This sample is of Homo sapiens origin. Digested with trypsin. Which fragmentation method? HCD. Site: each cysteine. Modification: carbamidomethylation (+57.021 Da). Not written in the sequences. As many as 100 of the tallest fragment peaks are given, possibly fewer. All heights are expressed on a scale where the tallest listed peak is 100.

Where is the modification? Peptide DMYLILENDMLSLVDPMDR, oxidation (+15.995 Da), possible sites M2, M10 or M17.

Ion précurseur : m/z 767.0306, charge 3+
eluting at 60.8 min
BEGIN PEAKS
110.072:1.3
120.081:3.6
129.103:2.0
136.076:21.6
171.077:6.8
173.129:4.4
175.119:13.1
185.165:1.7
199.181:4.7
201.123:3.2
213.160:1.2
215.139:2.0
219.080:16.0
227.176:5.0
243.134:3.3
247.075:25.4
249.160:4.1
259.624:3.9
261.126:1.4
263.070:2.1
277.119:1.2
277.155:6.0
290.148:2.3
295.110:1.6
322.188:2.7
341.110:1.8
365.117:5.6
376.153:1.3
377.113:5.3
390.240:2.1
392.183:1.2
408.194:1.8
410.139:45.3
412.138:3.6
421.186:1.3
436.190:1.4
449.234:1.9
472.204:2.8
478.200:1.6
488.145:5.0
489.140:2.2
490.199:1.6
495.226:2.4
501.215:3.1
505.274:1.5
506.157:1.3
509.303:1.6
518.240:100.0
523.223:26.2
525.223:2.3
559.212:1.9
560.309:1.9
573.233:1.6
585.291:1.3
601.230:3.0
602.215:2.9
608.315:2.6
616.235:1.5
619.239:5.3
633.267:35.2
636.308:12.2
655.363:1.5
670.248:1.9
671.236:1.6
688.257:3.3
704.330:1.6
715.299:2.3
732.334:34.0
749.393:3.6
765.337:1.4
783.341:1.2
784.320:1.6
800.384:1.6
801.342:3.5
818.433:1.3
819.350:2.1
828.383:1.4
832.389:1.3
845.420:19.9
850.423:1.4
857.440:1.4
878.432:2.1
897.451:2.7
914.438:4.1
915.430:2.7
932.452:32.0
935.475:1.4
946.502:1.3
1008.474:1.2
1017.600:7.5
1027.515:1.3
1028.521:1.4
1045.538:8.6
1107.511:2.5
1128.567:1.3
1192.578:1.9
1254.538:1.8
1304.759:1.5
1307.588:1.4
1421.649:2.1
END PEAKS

y4 at 518.240, y5 at 633.267 and y6 at 732.334 will fit M10 but will not fit M17. b2 at 247.075, b3 at 410.139 and b4 at 523.223 can be matched with the modification on M10, but not with it on M2. The location is M10: DMYLILENDM[Oxidation]LSLVDPMDR.

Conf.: 99%
Peak labels: imm Y 136.076, internal LS-CO 173.129, y1 175.119, internal LV-CO 185.165, internal LI-CO 199.181, internal LS 201.123, internal LV 213.160, internal LE-CO 215.139, a2 219.080, internal LI 227.176, internal LE 243.134, b2 247.075, internal YL-CO 249.160, y4 2+ 259.624, internal M[Oxidation]L 261.126, internal DM[Oxidation] 263.070, internal YL 277.155, y2 290.148, internal MY 295.110, internal DM[Oxidation]L 376.153, internal NDM[Oxidation] 377.113, internal YLI 390.240, internal MYL 408.194, b3 410.139, y3 421.186, internal LEND 472.204, internal NDM[Oxidation]L 490.199, a4 495.226, y4-NH3 501.215, internal ENDM[Oxidation] 506.157, y4 518.240, b4 523.223, a5 608.315, y5-NH3 616.235, y5 633.267, b5 636.308, y6 732.334, b6 749.393, y14-CH4SO 2+ 800.384, y14 2+ 832.389, y7 845.420, b7 878.432, y8-H2O 914.438, y8-NH3 915.430, y8 932.452, y9 1045.538, b9 1107.511, y10-CH4SO 1128.567, y10 1192.578, b10 1254.538, y11 1307.588, y12 1421.649